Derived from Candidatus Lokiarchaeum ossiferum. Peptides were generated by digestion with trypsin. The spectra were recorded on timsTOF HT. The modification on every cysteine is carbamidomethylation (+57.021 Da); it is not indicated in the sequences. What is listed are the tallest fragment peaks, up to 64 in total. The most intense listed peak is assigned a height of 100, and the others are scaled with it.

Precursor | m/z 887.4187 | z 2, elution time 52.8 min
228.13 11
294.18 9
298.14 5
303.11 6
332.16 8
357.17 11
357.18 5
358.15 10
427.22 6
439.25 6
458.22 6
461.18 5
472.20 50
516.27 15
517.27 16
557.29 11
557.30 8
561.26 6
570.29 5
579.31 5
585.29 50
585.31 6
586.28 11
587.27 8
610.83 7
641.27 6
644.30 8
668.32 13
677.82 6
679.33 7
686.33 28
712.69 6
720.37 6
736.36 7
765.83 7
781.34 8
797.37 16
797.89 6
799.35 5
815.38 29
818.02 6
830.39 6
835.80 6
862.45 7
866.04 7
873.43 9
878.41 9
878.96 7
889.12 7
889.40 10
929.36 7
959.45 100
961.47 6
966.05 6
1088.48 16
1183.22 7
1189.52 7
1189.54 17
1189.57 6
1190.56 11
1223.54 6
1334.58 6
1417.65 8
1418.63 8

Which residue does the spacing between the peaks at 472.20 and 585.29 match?
Gap of 113.09 observed, consistent with residue mass 113.08 for leucine or isoleucine (L/I).

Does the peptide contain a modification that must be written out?
No, nothing to report.

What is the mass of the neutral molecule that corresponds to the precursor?
M = (m/z − 1.00728) × 2 = 1772.823 Da.

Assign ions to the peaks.
- 959.45: y_7
- 585.29: b_5
- 472.20: b_4
- 815.38: b_7
- 686.33: b_6
- 1189.54: y_9
- 797.37: b_7-H2O
- 1088.48: y_8
- 668.32: b_6-H2O
- 586.28: y_4
- 228.13: b_2
- 357.17: b_3
- 557.29: a_5
- 878.41: precursor-H2O++
- 294.18: y_2
- 1417.65: y_11
- 1334.58: b_11-NH3
- 830.39: y_13++

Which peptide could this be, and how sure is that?
1) NIEDITEPEFYEFK [0.99]

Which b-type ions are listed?
b2, b3, b4, b5, b6 and b7.

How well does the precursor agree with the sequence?
The calculated m/z is 887.4145, so the error is +4.7 ppm.

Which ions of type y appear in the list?
y2, y4, y7, y8, y9, y11 and y13.